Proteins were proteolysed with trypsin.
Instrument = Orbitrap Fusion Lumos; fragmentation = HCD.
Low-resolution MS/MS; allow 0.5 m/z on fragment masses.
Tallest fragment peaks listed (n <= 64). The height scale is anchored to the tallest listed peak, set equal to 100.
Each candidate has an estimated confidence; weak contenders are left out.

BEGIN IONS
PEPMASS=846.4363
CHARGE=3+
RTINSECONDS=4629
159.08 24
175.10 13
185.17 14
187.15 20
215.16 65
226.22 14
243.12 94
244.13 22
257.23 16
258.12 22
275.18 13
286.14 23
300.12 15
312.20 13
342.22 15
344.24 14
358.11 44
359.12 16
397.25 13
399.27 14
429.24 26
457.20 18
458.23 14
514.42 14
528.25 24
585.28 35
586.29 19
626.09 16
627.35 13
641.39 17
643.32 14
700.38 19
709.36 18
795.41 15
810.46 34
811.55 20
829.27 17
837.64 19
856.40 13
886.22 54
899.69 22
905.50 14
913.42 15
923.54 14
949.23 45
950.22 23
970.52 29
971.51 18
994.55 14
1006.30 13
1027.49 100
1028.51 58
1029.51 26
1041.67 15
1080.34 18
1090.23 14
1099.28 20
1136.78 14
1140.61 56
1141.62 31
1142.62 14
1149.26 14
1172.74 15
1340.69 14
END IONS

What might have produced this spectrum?
1) LEVDAIVNAANSSLLGGGGVDGCIHR	90%

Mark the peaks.
1027.49 y11, 243.12 b2, 215.16 a2, 1028.51 y11 13C, 1140.61 y12, 949.23 y20++, 585.28 y5, 1141.62 y12 13C, 970.52 y10, 528.25 y4 or b5, 899.69 y19++, 700.38 y6, 971.51 y10 13C, 457.20 b4, 641.39 b6, 913.42 y9, 342.22 b3, 1340.69 y14, 643.32 b13++, 514.42 y11++, 175.10 y1, 856.40 y8, 312.20 y2, 627.35 y13++

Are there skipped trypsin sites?
No, none.

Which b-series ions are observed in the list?
b2, b3, b4, b6 and b13.

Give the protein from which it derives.
ADP-ribose glycohydrolase MACROD1 (MACROD1, Q9BQ69), residues 164 to 189.